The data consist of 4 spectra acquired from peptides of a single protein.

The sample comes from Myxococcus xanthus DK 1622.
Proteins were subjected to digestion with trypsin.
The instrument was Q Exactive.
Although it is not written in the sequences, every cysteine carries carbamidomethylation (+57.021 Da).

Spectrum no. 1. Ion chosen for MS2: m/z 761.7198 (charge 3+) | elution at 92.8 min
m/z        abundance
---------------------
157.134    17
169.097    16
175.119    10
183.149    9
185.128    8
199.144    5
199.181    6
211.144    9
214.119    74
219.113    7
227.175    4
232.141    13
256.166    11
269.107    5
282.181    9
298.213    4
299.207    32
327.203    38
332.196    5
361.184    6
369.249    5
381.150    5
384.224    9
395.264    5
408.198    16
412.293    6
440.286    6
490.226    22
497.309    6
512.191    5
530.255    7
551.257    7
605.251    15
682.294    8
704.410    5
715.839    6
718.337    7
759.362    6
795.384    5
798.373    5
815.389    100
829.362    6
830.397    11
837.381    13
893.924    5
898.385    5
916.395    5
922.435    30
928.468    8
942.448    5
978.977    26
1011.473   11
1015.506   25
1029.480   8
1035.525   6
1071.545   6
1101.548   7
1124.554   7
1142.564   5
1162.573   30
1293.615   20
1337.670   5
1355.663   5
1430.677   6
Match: AAAILGIGADHMFSIPLDEEGR
Confidence: 99%
Could also be: -
Annotated peaks:
m/z 815.39: y7
m/z 214.12: b3
m/z 327.20: b4
m/z 299.21: a4
m/z 922.44: y17^2+
m/z 1162.57: y10
m/z 978.98: y18^2+
m/z 1015.51: y9
m/z 490.23: y4
m/z 1293.62: y11
m/z 157.13: internal-AI-CO
m/z 408.20: y7^2+
m/z 605.25: y5
m/z 232.14: y2
m/z 837.38: y15^2+
m/z 256.17: internal-AAI
m/z 175.12: y1
m/z 211.14: internal-IP
m/z 183.15: internal-IP-CO
m/z 185.13: internal-AI
m/z 928.47: y8
m/z 718.34: y6
m/z 361.18: y3
m/z 497.31: b6
m/z 1430.68: y12
m/z 199.18: internal-IL-CO
m/z 412.29: a5
m/z 1035.53: y19^2+
m/z 715.84: y12^2+
m/z 440.29: b5
m/z 1337.67: b14-H2O
m/z 893.92: y16^2+
m/z 369.25: internal-AAIL
m/z 381.15: internal-GADH
m/z 269.11: internal-HM
m/z 298.21: internal-AIL
m/z 227.18: internal-IL

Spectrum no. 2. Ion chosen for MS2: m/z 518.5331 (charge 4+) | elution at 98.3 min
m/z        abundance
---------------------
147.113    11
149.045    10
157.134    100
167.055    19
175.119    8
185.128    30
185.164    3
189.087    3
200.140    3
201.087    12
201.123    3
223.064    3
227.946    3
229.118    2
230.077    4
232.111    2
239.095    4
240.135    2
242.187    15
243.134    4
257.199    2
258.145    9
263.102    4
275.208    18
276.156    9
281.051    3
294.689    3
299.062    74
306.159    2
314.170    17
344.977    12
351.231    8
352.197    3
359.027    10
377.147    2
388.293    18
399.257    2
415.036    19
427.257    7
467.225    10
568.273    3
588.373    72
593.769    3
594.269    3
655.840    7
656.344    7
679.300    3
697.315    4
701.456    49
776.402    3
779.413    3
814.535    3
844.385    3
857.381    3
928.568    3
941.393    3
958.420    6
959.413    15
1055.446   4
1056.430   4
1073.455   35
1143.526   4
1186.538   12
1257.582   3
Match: ALDTLHTEFDNLLAELKK
Confidence: 99%
Could also be: -
Annotated peaks:
m/z 157.13: a2
m/z 588.37: y5
m/z 701.46: y6
m/z 185.13: b2
m/z 275.21: y2
m/z 388.29: y3
m/z 314.17: internal-LAE
m/z 242.19: internal-LK
m/z 201.09: internal-AE
m/z 147.11: y1
m/z 467.23: internal-DTLH
m/z 351.23: y6^2+
m/z 427.26: internal-LLAE
m/z 263.10: internal-FD
m/z 243.13: internal-EL
m/z 230.08: internal-DN
m/z 1143.53: b10
m/z 779.41: y13^2+
m/z 814.54: y7
m/z 1257.58: b11
m/z 201.12: internal-LD-CO
m/z 928.57: y8
m/z 352.20: internal-TLH
m/z 294.69: y5^2+
m/z 229.12: internal-LD
m/z 399.26: y7-NH3^2+
m/z 257.20: y2-H2O
m/z 377.15: internal-FDN

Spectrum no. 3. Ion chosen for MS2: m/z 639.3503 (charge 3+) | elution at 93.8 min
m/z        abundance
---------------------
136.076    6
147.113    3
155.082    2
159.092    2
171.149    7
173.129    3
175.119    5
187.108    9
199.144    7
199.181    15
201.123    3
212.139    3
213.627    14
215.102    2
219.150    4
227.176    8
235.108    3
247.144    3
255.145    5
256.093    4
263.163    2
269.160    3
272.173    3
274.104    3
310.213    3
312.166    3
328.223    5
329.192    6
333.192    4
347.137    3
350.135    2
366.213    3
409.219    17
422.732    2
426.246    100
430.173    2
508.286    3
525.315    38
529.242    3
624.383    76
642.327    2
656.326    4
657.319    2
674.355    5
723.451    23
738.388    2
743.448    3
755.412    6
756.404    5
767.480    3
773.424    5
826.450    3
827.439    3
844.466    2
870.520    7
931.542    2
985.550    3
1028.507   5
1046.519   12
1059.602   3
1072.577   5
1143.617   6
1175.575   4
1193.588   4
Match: LLTMNTVASDFVVVPGPR
Confidence: 99%
Could also be: -
Annotated peaks:
m/z 426.25: y4
m/z 624.38: y6
m/z 525.32: y5
m/z 723.45: y7
m/z 409.22: y4-NH3
m/z 199.18: a2
m/z 213.63: y4^2+
m/z 1046.52: b10
m/z 227.18: b2
m/z 199.14: internal-VV
m/z 870.52: y8
m/z 171.15: internal-VV-CO
m/z 329.19: y3
m/z 755.41: b7-H2O
m/z 1143.62: y11
m/z 328.22: b3
m/z 756.40: b7-NH3
m/z 1072.58: y10
m/z 255.15: y2-NH3
m/z 674.36: b6
m/z 1028.51: b10-H2O
m/z 175.12: y1
m/z 773.42: b7
m/z 256.09: internal-ASD-H2O
m/z 1175.58: b11-H2O
m/z 219.15: internal-FV-CO
m/z 1193.59: b11
m/z 247.14: internal-FV
m/z 985.55: y9
m/z 274.10: internal-ASD
m/z 347.14: internal-TMN
m/z 272.17: y2
m/z 826.45: b8-H2O
m/z 312.17: y3-NH3
m/z 827.44: b8-NH3
m/z 173.13: internal-TV-CO
m/z 310.21: b3-H2O
m/z 508.29: y5-NH3
m/z 201.12: internal-TV
m/z 155.08: internal-PG
m/z 844.47: b8
m/z 350.14: internal-SDF
m/z 263.16: y5^2+

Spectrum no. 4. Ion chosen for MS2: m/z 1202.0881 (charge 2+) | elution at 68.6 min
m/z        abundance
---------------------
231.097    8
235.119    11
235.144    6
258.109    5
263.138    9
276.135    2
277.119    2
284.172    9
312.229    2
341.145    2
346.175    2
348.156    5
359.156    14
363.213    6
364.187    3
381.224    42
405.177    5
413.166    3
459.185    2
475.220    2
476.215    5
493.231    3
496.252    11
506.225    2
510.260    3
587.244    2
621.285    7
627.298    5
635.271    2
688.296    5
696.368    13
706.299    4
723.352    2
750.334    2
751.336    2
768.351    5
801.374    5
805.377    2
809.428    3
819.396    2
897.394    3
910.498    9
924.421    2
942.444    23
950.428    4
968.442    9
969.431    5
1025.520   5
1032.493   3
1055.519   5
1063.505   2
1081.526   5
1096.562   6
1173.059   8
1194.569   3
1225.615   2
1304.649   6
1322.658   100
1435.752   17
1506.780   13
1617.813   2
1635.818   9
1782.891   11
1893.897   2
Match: YVTEQFEALPEADTITVDPHK
Confidence: 99%
Could also be: -
Annotated peaks:
m/z 1322.66: y12
m/z 381.22: y3
m/z 1435.75: y13
m/z 359.16: internal-TEQ
m/z 1506.78: y14
m/z 696.37: y6
m/z 496.25: y4
m/z 1782.89: y16
m/z 235.12: internal-PH
m/z 284.17: y2
m/z 910.50: y8
m/z 263.14: b2
m/z 968.44: b8
m/z 1635.82: y15
m/z 231.10: internal-TE
m/z 621.29: b5
m/z 235.14: a2
m/z 1096.56: y10
m/z 363.21: y3-H2O
m/z 1304.65: y12-H2O
m/z 348.16: internal-FEA
m/z 258.11: internal-EQ
m/z 476.22: internal-QFEA
m/z 1081.53: b9
m/z 768.35: b6
m/z 405.18: internal-EQF
m/z 1025.52: y9
m/z 627.30: internal-PEADTI
m/z 950.43: b8-H2O
m/z 364.19: b3
m/z 413.17: internal-PEAD
m/z 493.23: b4
m/z 897.39: b7
m/z 277.12: internal-FE
m/z 475.22: b4-H2O
m/z 346.18: b3-H2O
m/z 506.23: internal-TEQF
m/z 1617.81: y15-H2O
m/z 1063.51: b9-H2O
m/z 341.15: internal-TEQ-H2O
m/z 751.34: b6-NH3
m/z 1893.90: y17-NH3
m/z 750.33: b6-H2O
m/z 276.14: internal-QF
m/z 1225.62: y11

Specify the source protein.
Group II decarboxylase family protein (MXAN_5012, Q1D2F6).

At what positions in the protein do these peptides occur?
ALDTLHTEFDNLLAELKK (73-90), AAAILGIGADHMFSIPLDEEGR (293-314), YVTEQFEALPEADTITVDPHK (409-429), LLTMNTVASDFVVVPGPR (518-535).

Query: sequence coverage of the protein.
The coverage comes to 79 of 722 residues, or 11%.